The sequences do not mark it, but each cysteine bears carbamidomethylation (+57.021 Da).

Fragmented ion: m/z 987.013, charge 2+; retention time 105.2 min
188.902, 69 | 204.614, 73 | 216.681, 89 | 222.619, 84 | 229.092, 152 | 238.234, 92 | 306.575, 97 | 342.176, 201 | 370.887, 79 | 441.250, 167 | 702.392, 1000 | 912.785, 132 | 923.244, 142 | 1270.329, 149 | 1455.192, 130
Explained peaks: b_2 = 229.092 | b_3 = 342.176 | b_4 = 441.250 | y_6 = 702.392
ID: NNLVIDTILCDPPYGIR
Posterior probability: 0.90
Formula: C87H141N23O27S; Theoretical neutral mass: 1972.0088 Da; Organism: Saccharomyces cerevisiae

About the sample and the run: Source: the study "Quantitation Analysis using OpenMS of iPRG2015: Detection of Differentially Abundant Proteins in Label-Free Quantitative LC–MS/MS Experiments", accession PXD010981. The biological source of the sample is Saccharomyces cerevisiae. Experimental condition: strain: S288c (ATCC 204508); material: tryptic digest of whole cells with spiked-in protein digests; spike-in mixture: sample 1. Proteins were digested with trypsin. The instrument was Q Exactive, and the fragmentation method was HCD.